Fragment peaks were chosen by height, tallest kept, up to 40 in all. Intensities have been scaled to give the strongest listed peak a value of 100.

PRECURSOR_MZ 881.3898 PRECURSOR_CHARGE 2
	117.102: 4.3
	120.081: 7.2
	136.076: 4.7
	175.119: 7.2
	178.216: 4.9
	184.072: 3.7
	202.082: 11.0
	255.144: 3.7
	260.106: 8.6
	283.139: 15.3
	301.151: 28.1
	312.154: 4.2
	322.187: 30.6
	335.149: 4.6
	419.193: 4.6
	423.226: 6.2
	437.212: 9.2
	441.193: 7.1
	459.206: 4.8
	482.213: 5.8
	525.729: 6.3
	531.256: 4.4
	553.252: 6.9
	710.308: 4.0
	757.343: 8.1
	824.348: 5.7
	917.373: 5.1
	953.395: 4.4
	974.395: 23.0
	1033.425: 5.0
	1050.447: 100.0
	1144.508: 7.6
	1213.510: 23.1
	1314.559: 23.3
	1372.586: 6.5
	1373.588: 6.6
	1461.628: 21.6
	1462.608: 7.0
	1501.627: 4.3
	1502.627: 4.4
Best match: NSVFTYPENGTDDFR (99%)
Formula: C77H108N20O28
Precursor mass error: +0.5 ppm
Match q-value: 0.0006
Precursor neutral mass: 1760.765 Da
Specificity: one end was not made by the enzyme
Fragment ions: 120.081 imm. F | 136.076 imm. Y | 175.119 y1 | 184.072 b2-H2O | 202.082 b2 | 283.139 b3-H2O | 301.151 b3 | 322.187 y2 | 437.212 y3 | 525.729 y9(2+) | 531.256 b5-H2O | 710.308 y6 | 824.348 y7 | 953.395 y8 | 1033.425 y9-NH3 | 1050.447 y9 | 1213.510 y10 | 1314.559 y11 | 1461.628 y12 | 1462.608 y12 isotope

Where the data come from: Sample details: run type: standard; material: synthetic tryptic peptide pool. Setup: Orbitrap Fusion ETD, HCD. Origin: chemical peptide synthesis.